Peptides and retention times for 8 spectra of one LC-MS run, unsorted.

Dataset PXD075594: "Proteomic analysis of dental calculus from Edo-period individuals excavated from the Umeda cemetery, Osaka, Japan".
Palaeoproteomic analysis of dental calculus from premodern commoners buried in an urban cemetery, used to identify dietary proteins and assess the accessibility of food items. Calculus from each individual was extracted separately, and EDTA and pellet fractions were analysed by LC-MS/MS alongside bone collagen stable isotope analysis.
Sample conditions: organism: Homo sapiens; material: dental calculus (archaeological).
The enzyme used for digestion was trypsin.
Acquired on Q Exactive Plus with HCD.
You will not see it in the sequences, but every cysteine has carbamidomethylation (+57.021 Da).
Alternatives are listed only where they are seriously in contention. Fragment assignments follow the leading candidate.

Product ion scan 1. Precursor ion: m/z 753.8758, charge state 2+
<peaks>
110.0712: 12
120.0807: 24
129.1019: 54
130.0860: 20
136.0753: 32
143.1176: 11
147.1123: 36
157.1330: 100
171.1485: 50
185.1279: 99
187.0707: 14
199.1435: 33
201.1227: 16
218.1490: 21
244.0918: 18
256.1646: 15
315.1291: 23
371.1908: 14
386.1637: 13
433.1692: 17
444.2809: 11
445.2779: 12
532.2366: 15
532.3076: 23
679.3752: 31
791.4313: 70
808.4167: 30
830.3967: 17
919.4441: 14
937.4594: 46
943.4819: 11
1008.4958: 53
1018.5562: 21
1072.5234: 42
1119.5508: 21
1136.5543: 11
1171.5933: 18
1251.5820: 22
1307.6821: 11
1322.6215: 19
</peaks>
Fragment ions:
157.1330: a2
185.1279: b2
129.1019: y1-H2O
1008.4958: y9
937.4594: y8
147.1123: y1
679.3752: y6
808.4167: y7
120.0807: F immonium
532.3076: y5
315.1291: int. ADQ
1251.5820: y11
218.1490: y2
130.0860: y1-NH3
1322.6215: y12
244.0918: int. DQ
201.1227: y2-NH3
256.1646: b3
371.1908: b4
187.0707: int. AD
919.4441: y8-H2O
386.1637: int. ADQA
445.2779: y4
1136.5543: y10
Proposed sequence: ALADQAEEFSNLAK (99%)
RT (min): 85.3

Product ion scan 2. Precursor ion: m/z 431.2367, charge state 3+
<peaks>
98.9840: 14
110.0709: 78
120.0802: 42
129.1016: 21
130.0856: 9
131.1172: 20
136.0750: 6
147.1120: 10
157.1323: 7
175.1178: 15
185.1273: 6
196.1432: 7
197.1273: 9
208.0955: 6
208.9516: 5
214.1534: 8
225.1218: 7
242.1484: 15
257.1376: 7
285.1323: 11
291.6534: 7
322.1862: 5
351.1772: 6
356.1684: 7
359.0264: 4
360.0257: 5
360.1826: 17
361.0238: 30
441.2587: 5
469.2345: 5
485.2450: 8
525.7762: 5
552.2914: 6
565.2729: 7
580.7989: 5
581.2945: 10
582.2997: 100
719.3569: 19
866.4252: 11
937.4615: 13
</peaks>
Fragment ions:
582.2997: y4
110.0709: H immonium
120.0802: F immonium
719.3569: y5
360.1826: y5(2+)
175.1178: y1
242.1484: b2
937.4615: y7
285.1323: int. FH
866.4252: y6
581.2945: y9-NH3(2+)
214.1534: a2
485.2450: y3
356.1684: int. AFH
157.1323: int. LA-CO
225.1218: b2-NH3
565.2729: y4-NH3
257.1376: int. FH-CO
291.6534: y4(2+)
136.0750: Y immonium
185.1273: int. LA
469.2345: y7(2+)
525.7762: y8(2+)
322.1862: y2
Proposed sequence: IQLAFHPYFR (99%)
RT (min): 92.9

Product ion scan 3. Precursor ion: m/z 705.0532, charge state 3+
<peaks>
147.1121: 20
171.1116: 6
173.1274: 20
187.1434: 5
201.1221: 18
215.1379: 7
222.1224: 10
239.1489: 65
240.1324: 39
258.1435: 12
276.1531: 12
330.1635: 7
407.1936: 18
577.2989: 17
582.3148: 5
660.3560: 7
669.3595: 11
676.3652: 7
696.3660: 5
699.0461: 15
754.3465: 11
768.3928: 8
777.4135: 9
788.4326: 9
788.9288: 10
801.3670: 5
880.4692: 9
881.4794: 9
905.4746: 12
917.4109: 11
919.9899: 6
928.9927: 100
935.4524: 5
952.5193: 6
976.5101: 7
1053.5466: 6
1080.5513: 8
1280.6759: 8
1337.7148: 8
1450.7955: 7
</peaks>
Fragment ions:
928.9927: y18(2+)
239.1489: b2-H2O
240.1324: b2-NH3
147.1121: y1
173.1274: int. TV-CO
407.1936: y3
201.1221: int. TV
577.2989: y5
699.0461: precursor-H2O(3+)
258.1435: y2-H2O
905.4746: y9
276.1531: y2
788.9288: b16-NH3(2+)
788.4326: b16-H2O(2+)
777.4135: y7
880.4692: y17(2+)
660.3560: b13-NH3(2+)
676.3652: y6
976.5101: y10
919.9899: y18-H2O(2+)
171.1116: int. GI
Proposed sequence: QKPGQSRLELAGATVGIMEK (99%)
RT (min): 75.5

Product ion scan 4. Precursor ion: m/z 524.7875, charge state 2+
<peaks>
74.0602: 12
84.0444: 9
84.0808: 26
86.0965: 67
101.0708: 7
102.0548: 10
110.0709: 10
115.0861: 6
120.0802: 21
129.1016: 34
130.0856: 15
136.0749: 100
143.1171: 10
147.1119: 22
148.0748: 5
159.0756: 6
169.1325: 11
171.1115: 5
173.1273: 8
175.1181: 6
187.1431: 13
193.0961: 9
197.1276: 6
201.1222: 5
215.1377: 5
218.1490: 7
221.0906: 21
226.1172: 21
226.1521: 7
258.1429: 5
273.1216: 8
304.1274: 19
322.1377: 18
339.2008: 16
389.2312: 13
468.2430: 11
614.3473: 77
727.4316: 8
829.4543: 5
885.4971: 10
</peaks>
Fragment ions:
136.0749: Y immonium
614.3473: y5
86.0965: L/I immonium
129.1016: y1-H2O
84.0808: K-NH3 immonium
147.1119: y1
221.0906: b2
226.1172: int. PQ
304.1274: b3-H2O
322.1377: b3
339.2008: int. IPQ
130.0856: y1-NH3
187.1431: int. TI-CO
74.0602: T immonium
468.2430: int. PQLE
885.4971: y8
102.0548: E immonium
84.0444: E-H2O immonium
193.0961: a2
727.4316: y6
101.0708: Q immonium
159.0756: int. GT
197.1276: int. TI-H2O
258.1429: y2-H2O
215.1377: int. TI
Proposed sequence: YGTIPQLEK (99%)
RT (min): 59.2

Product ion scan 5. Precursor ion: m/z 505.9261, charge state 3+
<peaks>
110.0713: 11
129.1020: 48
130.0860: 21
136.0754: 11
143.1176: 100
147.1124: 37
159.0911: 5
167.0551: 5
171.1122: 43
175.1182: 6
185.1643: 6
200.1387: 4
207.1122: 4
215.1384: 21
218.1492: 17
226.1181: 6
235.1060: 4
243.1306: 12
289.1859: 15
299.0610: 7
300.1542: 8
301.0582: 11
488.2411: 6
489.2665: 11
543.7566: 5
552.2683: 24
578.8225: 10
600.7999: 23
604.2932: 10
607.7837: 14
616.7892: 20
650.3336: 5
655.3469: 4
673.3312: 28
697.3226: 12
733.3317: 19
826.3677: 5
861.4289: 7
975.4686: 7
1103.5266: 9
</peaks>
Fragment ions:
143.1176: a2
129.1020: y1-H2O
171.1122: b2
147.1124: y1
673.3312: y13(2+)
552.2683: y11(2+)
130.0860: y1-NH3
616.7892: y12(2+)
733.3317: y7
218.1492: y2
289.1859: y3
607.7837: y12-H2O(2+)
489.2665: y5
604.2932: y6
1103.5266: y11
300.1542: int. LEG
861.4289: y8
975.4686: y9
488.2411: y9(2+)
543.7566: y11-NH3(2+)
200.1387: y2-H2O
Proposed sequence: AVLEGANKEDAEAAK (99%)
RT (min): 25.5

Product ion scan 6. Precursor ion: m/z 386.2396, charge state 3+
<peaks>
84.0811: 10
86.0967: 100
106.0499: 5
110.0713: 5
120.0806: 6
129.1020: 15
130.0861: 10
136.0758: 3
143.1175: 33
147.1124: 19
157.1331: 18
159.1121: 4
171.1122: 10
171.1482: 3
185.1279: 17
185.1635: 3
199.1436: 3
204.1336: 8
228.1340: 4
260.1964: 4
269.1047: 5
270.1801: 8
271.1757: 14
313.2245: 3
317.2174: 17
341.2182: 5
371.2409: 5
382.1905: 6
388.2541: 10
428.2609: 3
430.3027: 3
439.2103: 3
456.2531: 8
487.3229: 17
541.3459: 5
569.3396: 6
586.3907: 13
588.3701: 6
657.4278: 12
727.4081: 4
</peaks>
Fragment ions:
86.0967: L/I immonium
143.1175: a2
147.1124: y1
487.3229: y5
317.2174: y3
129.1020: y1-H2O
171.1122: b2
130.0861: y1-NH3
84.0811: K-NH3 immonium
456.2531: b4
588.3701: y6
569.3396: b5
341.2182: int. GLGL
541.3459: a5
727.4081: b7
159.1121: y3(2+)
260.1964: y2
228.1340: int. GLG
428.2609: a4
430.3027: y4
Proposed sequence: AVRELTGLGLK (99%)
RT (min): 58.7

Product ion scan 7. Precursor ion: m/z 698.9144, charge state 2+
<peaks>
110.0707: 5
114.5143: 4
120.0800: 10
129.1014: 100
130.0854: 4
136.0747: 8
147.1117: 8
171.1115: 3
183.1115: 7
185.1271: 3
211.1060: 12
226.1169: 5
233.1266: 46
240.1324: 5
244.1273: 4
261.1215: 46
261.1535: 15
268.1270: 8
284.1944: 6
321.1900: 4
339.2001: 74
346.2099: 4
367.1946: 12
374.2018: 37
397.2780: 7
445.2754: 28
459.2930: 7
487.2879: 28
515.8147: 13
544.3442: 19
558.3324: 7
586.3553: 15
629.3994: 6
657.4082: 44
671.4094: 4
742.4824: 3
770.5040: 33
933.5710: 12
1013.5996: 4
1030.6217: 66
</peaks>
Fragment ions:
129.1014: y1-H2O
339.2001: a4
1030.6217: y9
374.2018: int. PYI
770.5040: y7
487.2879: int. PYIL
445.2754: y4
544.3442: y5
261.1535: y2
586.3553: int. PYILV
515.8147: y9(2+)
933.5710: y8
367.1946: b4
211.1060: b2
147.1117: y1
268.1270: b3
136.0747: Y immonium
183.1115: a2
397.2780: int. ILVA
284.1944: int. LVA
240.1324: a3
1013.5996: y9-NH3
130.0854: y1-NH3
244.1273: y2-NH3
Proposed sequence: (pyro)-QVGVPYILVALNK (99%)
RT (min): 126.9

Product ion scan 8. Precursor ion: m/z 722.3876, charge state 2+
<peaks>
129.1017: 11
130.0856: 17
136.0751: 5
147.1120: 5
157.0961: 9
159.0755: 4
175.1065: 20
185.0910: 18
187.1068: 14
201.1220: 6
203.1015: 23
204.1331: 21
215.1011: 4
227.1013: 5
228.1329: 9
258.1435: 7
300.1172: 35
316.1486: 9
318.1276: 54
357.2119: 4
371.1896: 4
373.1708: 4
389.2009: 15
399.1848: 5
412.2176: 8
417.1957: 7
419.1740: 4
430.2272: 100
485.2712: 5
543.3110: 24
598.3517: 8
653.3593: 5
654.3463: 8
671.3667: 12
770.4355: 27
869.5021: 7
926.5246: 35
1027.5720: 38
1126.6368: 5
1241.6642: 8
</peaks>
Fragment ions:
430.2272: y4
318.1276: b3
1027.5720: y10
300.1172: b3-H2O
926.5246: y9
770.4355: y7
543.3110: y5
203.1015: b2
204.1331: y2
175.1065: a2
185.0910: b2-H2O
130.0856: y1-NH3
389.2009: a4
187.1068: y2-NH3
671.3667: y6
129.1017: y1-H2O
157.0961: int. GV
316.1486: y3-NH3
228.1329: int. VQ
1241.6642: y12
654.3463: y6-NH3
412.2176: y4-H2O
417.1957: b4
258.1435: int. VTG
869.5021: y8
201.1220: int. VT
653.3593: y6-H2O
227.1013: int. PE
399.1848: b4-H2O
147.1120: y1
1126.6368: y11
215.1011: int. DV
373.1708: int. DVTG
357.2119: int. VTGV
159.0755: int. TG
Proposed sequence: TTDVTGVVQLPEGK (99%)
RT (min): 75.9